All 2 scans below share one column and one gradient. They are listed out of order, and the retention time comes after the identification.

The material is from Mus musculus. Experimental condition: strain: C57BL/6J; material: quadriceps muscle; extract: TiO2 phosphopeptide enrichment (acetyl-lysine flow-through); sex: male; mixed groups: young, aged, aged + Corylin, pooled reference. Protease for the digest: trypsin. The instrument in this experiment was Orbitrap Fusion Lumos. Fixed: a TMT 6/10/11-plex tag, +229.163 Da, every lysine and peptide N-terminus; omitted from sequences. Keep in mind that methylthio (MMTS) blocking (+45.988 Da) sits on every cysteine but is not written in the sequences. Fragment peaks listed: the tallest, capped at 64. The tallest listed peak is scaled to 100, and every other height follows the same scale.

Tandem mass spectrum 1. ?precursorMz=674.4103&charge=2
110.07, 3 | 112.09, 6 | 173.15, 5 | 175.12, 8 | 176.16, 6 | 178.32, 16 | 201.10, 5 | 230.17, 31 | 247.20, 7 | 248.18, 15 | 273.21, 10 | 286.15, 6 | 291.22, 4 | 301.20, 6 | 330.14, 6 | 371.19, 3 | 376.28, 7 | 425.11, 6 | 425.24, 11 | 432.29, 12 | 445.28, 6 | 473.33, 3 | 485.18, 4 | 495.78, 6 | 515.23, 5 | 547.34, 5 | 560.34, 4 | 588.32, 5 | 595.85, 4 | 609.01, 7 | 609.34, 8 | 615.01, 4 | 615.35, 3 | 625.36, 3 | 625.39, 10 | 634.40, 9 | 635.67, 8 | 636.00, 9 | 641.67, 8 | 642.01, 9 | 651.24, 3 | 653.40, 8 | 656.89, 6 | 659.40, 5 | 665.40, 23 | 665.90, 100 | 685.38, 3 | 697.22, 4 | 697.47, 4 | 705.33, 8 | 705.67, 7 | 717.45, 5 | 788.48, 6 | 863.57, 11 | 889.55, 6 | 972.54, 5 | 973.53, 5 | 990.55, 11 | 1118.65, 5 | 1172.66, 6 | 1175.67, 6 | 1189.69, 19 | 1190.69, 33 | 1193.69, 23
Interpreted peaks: 376.28 = y1 | 547.34 = y3 | 717.45 = y5 | 788.48 = y6 | 560.34 = b3 | 972.54 = b8 | 685.38 = b5-17 | 665.40 = prec-18^2 | 665.90 = prec-17^2 | 112.09 = immonium R-17 | 230.17 = tag ion
Sequence: SSRAAVGNK [99%]
RT: 15.4 min

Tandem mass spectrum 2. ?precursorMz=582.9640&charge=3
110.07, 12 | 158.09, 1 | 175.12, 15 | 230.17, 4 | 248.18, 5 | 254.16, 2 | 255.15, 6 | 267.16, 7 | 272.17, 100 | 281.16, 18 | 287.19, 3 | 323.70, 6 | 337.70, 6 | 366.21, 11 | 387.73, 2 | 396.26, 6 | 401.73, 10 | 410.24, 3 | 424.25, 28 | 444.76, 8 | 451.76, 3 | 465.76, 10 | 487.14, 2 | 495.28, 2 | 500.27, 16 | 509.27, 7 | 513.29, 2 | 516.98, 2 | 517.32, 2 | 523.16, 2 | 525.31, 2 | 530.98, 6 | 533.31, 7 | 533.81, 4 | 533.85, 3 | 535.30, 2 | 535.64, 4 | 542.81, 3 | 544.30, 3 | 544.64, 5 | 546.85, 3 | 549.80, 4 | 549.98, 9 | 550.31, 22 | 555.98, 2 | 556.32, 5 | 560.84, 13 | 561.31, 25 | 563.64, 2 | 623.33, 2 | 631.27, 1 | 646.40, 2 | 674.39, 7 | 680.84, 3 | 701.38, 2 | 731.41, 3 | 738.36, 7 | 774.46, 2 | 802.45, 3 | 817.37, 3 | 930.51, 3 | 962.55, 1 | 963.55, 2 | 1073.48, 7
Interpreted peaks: 175.12 = y1 | 272.17 = y2 | 631.27 = y5 | 817.37 = y7 | 1073.48 = y10 | 287.19 = b1 | 424.25 = b2 | 561.31 = b3 | 281.16 = b3^2 | 674.39 = b4 | 337.70 = b4^2 | 731.41 = b5 | 366.21 = b5^2 | 802.45 = b6 | 401.73 = b6^2 | 930.51 = b7 | 465.76 = b7^2 | 509.27 = b8^2 | 623.33 = b10^2 | 680.84 = b11^2 | 738.36 = b12^2 | 158.09 = y1-17 | 254.16 = y2-18 | 255.15 = y2-17 | 500.27 = b8-18^2 | 549.80 = b9-18^2 | 396.26 = a2 | 533.31 = a3 | 646.40 = a4 | 774.46 = a6 | 110.07 = immonium H | 230.17 = tag ion
Sequence: GHHIGAQSVEDDPR [99%]
RT: 17.6 min